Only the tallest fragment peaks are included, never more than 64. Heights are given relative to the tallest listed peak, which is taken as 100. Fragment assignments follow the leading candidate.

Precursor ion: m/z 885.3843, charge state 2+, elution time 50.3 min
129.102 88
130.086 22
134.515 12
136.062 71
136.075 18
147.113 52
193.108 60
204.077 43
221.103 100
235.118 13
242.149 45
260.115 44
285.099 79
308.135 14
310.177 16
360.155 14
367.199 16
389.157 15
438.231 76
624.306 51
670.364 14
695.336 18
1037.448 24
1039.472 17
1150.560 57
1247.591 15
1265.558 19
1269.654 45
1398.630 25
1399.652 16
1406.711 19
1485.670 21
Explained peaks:
y1-H2O: 129.102
y1-NH3: 130.086
immonium Y: 136.075
y1: 147.113
b2-CH4SO: 221.103
b2: 285.099
b3-CH4SO: 308.135
y2: 310.177
PFD internal: 360.155
y3: 367.199
y4: 438.231
y6: 624.306
y7: 695.336
y10: 1039.472
y13: 1398.630
y14: 1485.670
Likeliest peptide: HM[Oxidation]SPFDVNMAADAGYK
How sure: 0.99
Mods: oxidation on M2
Share of listed intensity explained: 55%
Cleavages seen: 9 of 15
Neutral mass: 1768.754 Da

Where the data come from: Species: Hyphomicrobium sp. MC8b. Experimental condition: strain: MC8b; material: cells; medium: mineral minimal medium; time: exponential phase; genome: PRJEB40967. Enzyme: trypsin. MS instrument: Q Exactive HF.